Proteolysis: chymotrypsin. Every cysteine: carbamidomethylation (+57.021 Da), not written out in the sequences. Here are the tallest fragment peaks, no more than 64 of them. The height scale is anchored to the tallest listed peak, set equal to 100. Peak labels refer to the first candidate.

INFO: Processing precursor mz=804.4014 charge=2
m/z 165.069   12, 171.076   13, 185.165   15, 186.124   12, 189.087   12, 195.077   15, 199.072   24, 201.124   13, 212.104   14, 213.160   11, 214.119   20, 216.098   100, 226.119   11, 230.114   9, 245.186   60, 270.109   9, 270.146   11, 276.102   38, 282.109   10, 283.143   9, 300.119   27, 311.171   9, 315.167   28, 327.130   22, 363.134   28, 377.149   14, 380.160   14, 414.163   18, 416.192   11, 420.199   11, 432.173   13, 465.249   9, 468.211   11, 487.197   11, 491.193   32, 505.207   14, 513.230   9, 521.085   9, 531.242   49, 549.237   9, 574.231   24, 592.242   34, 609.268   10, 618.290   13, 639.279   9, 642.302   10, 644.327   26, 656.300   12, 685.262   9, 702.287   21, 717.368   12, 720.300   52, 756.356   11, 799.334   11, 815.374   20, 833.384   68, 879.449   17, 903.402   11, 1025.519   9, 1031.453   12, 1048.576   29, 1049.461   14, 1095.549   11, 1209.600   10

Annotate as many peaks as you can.
185.165 VI-CO internal; 186.124 NV-CO internal; 199.072 b2-NH3+; 201.124 IS internal; 212.104 QT-H2O internal; 213.160 VI internal; 214.119 NV internal; 216.098 b2+; 230.114 QT internal; 245.186 y2+; 276.102 QM(+15.99) internal; 315.167 TNV internal; 363.134 b3+; 377.149 M(+15.99)QT internal; 432.173 SETN internal; 491.193 b4+; 505.207 QM(+15.99)QT internal; 574.231 b5-H2O+; 592.242 b5+; 656.300 b6-CH4SO+; 702.287 b6-H2O+; 720.300 b6+; 815.374 b7-H2O+; 833.384 b7+; 1031.453 b9-H2O+; 1049.461 b9+

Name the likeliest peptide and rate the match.
SQM(+15.99)QTQISETNVIL, secure, 99%

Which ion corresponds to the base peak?
m/z 216.098 = b2+; the first 2 residues (SQ), charge 1+.

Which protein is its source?
Keratin, type II cytoskeletal 1 (KRT1, P04264, Homo sapiens), residues 324 to 337.

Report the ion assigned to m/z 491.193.
At m/z 491.193: b4+, corresponding to the first 4 residues (SQMQ), charge 1+.

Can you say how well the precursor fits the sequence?
m/z calculated: 804.4009. Resulting error: +0.6 ppm.